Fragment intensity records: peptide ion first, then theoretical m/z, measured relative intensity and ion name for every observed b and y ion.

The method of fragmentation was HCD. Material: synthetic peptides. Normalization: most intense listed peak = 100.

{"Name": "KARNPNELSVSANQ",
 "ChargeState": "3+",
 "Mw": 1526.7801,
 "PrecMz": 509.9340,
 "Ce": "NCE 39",
 "mz": [147.076, 200.139, 261.119, 332.156, 341.193, 356.240, 405.714, 462.257, 470.283, 505.773, 555.307, 598.823, 634.341, 681.379, 691.363, 810.422, 923.506, 1010.538, 1109.606],
 "rel_int": [100.0, 2.0, 18.0, 1.0, 6.0, 4.0, 47.0, 54.0, 14.0, 94.0, 23.0, 15.0, 4.0, 10.0, 2.0, 28.0, 14.0, 11.0, 2.0],
 "label": ["y1", "b2", "y2", "y3", "b6++", "b3", "b7++", "b8++", "b4", "b9++", "b10++", "b11++", "b12++", "b6", "b13++", "b7", "b8", "b9", "b10"]}

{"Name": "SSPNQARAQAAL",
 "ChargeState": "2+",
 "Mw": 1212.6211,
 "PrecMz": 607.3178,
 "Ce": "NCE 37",
 "mz": [132.102, 175.071, 203.139, 274.176, 506.252, 520.286, 629.373, 700.410, 741.364, 828.469, 940.460, 942.512, 1011.497, 1039.564, 1082.534],
 "rel_int": [44.0, 26.0, 42.0, 5.0, 4.0, 23.0, 25.0, 63.0, 12.0, 71.0, 20.0, 100.0, 13.0, 68.0, 9.0],
 "label": ["y1", "b2", "y2", "y3", "b10++", "y10++", "y6", "y7", "b7", "y8", "b9", "y9", "b10", "y10", "b11"]}

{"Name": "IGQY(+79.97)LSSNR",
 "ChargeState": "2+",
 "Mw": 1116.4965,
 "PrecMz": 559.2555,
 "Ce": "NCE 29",
 "mz": [171.113, 175.119, 289.162, 299.171, 376.194, 463.226, 474.203, 502.714, 542.201, 576.310, 819.340, 947.398, 1004.420],
 "rel_int": [15.0, 19.0, 5.0, 15.0, 31.0, 70.0, 35.0, 58.0, 29.0, 64.0, 78.0, 8.0, 100.0],
 "label": ["b2", "y1", "y2", "b3", "y3", "y4", "y7++", "y8++", "b4", "y5", "y6", "y7", "y8"]}

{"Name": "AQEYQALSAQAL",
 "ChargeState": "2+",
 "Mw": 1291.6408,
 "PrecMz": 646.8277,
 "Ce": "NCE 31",
 "mz": [132.102, 200.103, 203.139, 329.146, 331.198, 402.235, 489.267, 492.209, 602.351, 620.267, 691.305, 804.389, 891.421, 962.458, 1090.516],
 "rel_int": [47.0, 100.0, 71.0, 42.0, 23.0, 6.0, 13.0, 27.0, 12.0, 17.0, 37.0, 28.0, 16.0, 10.0, 7.0],
 "label": ["y1", "b2", "y2", "b3", "y3", "y4", "y5", "b4", "y6", "b5", "b6", "b7", "b8", "b9", "b10"]}

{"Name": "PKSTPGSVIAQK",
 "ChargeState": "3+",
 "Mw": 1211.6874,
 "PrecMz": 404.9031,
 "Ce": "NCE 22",
 "mz": [147.113, 226.155, 230.150, 256.147, 275.171, 279.684, 284.658, 313.187, 323.200, 328.174, 346.208, 377.708, 400.237, 414.235, 434.250, 459.293, 469.769, 533.798, 558.361, 568.309, 645.393, 655.341, 702.414, 754.409, 799.467],
 "rel_int": [7.0, 5.0, 16.0, 6.0, 5.0, 9.0, 4.0, 4.0, 4.0, 15.0, 51.0, 23.0, 17.0, 6.0, 5.0, 100.0, 3.0, 2.0, 22.0, 6.0, 16.0, 28.0, 15.0, 23.0, 1.0],
 "label": ["y1", "b2", "y4++", "b5++", "y2", "y5++", "b6++", "b3", "y6++", "b7++", "y3", "b8++", "y8++", "b4", "b9++", "y4", "b10++", "b11++", "y5", "b6", "y6", "b7", "y7", "b8", "y8"]}

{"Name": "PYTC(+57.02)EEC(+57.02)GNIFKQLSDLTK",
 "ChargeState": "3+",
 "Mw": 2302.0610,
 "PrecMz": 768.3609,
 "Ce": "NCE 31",
 "mz": [147.113, 248.160, 261.123, 361.245, 362.171, 466.774, 476.271, 522.202, 540.308, 563.304, 596.850, 651.244, 676.388, 682.383, 780.287, 804.446, 814.348, 826.919, 891.441, 914.406, 932.541, 971.456, 1021.980, 1079.609, 1103.511, 1111.382, 1192.694, 1224.466, 1363.758],
 "rel_int": [32.0, 30.7, 49.3, 24.0, 18.7, 8.0, 8.0, 4.0, 6.7, 25.3, 2.7, 8.0, 26.7, 8.0, 12.0, 28.0, 4.0, 14.7, 14.7, 2.7, 30.7, 40.0, 100.0, 42.7, 36.0, 18.7, 8.0, 9.3, 4.0],
 "label": ["y1", "y2", "b2", "y3", "b3", "y8++", "y4", "b4", "y9++", "y5", "y10++", "b5", "y6", "y12++", "b6", "y7", "b13++", "y14++", "y15++", "b15++", "y8", "y16++", "y17++", "y9", "y18++", "b9", "y10", "b10", "y12"]}

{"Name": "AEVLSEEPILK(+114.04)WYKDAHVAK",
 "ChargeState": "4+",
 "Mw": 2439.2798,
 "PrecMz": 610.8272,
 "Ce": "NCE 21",
 "mz": [147.113, 201.087, 300.155, 413.239, 500.271, 559.293, 561.651, 629.314, 640.341, 647.679, 676.690, 680.362, 708.697, 714.385, 736.904, 747.407, 758.357, 790.422, 793.446, 841.972, 906.494, 971.015, 1014.531],
 "rel_int": [2.0, 55.0, 28.0, 7.0, 2.0, 4.0, 33.0, 3.0, 2.0, 5.0, 58.0, 2.0, 6.0, 79.0, 14.0, 100.0, 4.0, 4.0, 5.0, 49.0, 9.0, 7.0, 37.0],
 "label": ["y1", "b2", "b3", "b4", "b5", "y9++", "y13+++", "b6", "y6", "y15+++", "y16+++", "y10++", "b17+++", "y17+++", "y11++", "y18+++", "b7", "y19+++", "y12++", "y13++", "y14++", "y15++", "y16++"]}

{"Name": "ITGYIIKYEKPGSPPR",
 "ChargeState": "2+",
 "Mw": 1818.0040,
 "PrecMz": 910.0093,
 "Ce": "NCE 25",
 "mz": [175.119, 215.139, 272.160, 369.224, 435.224, 456.257, 513.278, 548.308, 579.817, 610.331, 636.359, 661.392, 692.901, 738.426, 774.427, 789.487, 802.943, 853.467, 867.468, 952.550, 1030.532, 1081.593, 1158.627, 1209.688, 1271.711, 1363.762, 1384.795, 1450.794, 1604.880],
 "rel_int": [3.0, 7.0, 5.0, 38.0, 59.0, 4.0, 3.0, 69.0, 14.0, 98.0, 31.0, 29.0, 23.0, 47.0, 11.0, 18.0, 41.0, 38.0, 45.0, 29.0, 100.0, 36.0, 67.0, 29.0, 43.0, 3.0, 10.0, 12.0, 3.0],
 "label": ["y1", "b2", "b3", "y3", "b4", "y4", "y5", "b5", "y10++", "y6", "y11++", "b6", "y12++", "y7", "b14++", "b7", "y14++", "y15++", "y8", "b8", "y9", "b9", "y10", "b10", "y11", "b12", "y12", "b13", "y14"]}

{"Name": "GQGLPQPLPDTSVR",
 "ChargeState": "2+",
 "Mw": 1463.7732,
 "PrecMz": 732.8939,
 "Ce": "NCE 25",
 "mz": [175.119, 186.087, 243.109, 356.193, 442.745, 453.246, 462.267, 555.301, 581.304, 611.843, 640.354, 674.347, 678.357, 787.431, 791.441, 884.484, 1012.542, 1109.595, 1279.700],
 "rel_int": [2.0, 8.0, 34.0, 26.0, 1.0, 1.0, 5.0, 80.0, 11.0, 3.0, 2.0, 20.0, 1.0, 2.0, 7.0, 62.0, 4.0, 100.0, 3.0],
 "label": ["y1", "b2", "b3", "b4", "y8++", "b5", "y4", "y10++", "b6", "y11++", "y12++", "y6", "b7", "y7", "b8", "y8", "y9", "y10", "y12"]}